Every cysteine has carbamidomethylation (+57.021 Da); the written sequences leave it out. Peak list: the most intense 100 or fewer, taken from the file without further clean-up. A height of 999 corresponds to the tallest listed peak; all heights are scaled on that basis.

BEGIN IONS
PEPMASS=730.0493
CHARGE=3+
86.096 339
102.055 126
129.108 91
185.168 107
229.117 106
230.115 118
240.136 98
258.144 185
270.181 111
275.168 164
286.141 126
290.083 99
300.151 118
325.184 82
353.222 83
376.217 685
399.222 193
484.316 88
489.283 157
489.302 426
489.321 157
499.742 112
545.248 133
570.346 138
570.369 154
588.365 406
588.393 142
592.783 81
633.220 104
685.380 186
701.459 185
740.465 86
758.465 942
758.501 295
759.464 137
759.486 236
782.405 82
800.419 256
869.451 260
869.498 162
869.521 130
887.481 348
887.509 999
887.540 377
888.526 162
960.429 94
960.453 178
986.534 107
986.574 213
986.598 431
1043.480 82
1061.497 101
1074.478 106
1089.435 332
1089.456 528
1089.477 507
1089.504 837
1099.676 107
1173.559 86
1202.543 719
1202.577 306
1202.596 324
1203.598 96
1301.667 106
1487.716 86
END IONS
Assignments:
887.509: y8
758.465: y7
376.217: y3
1089.477: b10
986.598: y9
489.302: y4
588.365: y5
86.096: Imm-L/I
1202.577: b11
800.419: b8
399.222: int(LVEG)
685.380: b7
258.144: y2-NH3
701.459: y6
960.453: b9
275.168: y2
869.498: y8-H2O
570.369: b6
759.464: y7 13C
545.248: b10 2+
102.055: Imm-E
286.141: int(VEG)
230.115: int(TQ)
270.181: int(GLV)
1099.676: y10
229.117: int(ID)
1301.667: b12
1061.497: a10
290.083: int(CE)
740.465: y7-H2O
1487.716: b14
782.405: b8-H2O
592.783: b11-H2O 2+
What it could be:
- KLGGTIDDCELVEGLVLTQK, probability 99%
Chemical formula: C94H162N24O33S; Calculated monoisotopic mass: 2187.1457 Da; Mass error: -9.0 ppm; Intensity explained: 55%; Cleavages seen: 13 of 19; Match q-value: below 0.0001; Organism: Homo sapiens; Measured neutral mass: 2187.126 Da; Order taken from the database: K1-I6, Q19-K20

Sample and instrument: Source species: Homo sapiens. Shotgun proteome profiling of a human induced pluripotent stem cell line using a long monolithic silica C18 column without prefractionation. Replicate injections were measured to build a protein database; no experimental comparison is designed. The sample: material: induced pluripotent stem cells; strain: 32R1-P32. The peptides result from digestion with trypsin. Which instrument? TripleTOF 5600.